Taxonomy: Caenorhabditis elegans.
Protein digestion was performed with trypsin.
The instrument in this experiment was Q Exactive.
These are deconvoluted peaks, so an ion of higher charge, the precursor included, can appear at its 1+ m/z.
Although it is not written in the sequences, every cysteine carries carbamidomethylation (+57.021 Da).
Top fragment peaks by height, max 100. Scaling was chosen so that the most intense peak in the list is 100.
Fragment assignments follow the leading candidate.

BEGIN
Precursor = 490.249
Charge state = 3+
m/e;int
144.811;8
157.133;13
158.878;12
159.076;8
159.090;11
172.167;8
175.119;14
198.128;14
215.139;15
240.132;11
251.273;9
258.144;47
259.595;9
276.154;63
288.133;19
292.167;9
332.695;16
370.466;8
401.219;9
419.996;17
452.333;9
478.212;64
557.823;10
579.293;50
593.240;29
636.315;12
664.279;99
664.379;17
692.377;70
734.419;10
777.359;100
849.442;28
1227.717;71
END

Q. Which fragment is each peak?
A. {"y7+": 777.359, "y6+": 664.279, "b5+": 692.377, "y4+": 478.212, "y2+": 276.154, "b4+": 579.293, "y2-H2O+": 258.144, "y5+": 593.240, "internal-TW": 288.133, "a5+": 664.379, "imm W": 159.090, "internal-TWI": 401.219, "b2+": 292.167}

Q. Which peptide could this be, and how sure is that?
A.
- KYTWILADSDEK - 99%

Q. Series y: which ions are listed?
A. y2, y4, y5, y6 and y7.